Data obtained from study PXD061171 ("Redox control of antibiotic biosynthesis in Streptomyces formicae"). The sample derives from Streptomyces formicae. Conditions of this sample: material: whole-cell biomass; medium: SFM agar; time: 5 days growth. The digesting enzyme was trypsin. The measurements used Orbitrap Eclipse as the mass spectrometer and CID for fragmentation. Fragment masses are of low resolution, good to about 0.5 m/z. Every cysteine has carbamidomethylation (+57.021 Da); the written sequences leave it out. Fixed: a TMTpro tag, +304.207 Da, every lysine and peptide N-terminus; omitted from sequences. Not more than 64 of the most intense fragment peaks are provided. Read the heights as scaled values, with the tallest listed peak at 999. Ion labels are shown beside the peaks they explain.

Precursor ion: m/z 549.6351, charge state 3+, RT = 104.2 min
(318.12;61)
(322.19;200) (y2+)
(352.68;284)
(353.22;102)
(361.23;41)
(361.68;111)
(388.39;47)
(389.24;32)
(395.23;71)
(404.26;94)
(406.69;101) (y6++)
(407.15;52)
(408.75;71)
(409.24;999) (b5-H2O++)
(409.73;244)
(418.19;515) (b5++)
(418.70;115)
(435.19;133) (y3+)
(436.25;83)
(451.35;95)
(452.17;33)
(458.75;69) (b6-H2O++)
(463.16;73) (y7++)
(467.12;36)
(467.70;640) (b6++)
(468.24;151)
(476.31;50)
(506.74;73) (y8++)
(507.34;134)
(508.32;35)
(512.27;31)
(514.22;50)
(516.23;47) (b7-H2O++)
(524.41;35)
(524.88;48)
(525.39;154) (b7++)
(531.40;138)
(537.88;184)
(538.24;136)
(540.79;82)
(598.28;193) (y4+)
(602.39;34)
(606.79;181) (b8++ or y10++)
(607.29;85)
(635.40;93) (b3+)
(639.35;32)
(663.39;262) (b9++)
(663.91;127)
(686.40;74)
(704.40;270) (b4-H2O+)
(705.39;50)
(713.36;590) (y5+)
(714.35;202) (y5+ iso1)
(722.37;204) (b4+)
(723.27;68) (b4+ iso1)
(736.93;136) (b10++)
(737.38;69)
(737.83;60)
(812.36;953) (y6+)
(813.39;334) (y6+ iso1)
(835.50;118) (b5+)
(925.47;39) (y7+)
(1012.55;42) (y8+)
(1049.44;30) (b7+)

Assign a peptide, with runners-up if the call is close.
- MAQSIVDYIFR - 99%

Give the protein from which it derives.
Vitamin B12-dependent ribonucleotide reductase (J4032_09160, A0ABY3WGI1), residues 837 to 847 (shared; other genes: 1).

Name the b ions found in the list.
b3, b4, b5, b6, b7, b9 and b10.

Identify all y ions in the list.
y2, y3, y4, y5, y6, y7 and y8.

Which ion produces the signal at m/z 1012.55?
At m/z 1012.55: y8+, corresponding to the last 8 residues (SIVDYIFR), charge 1+.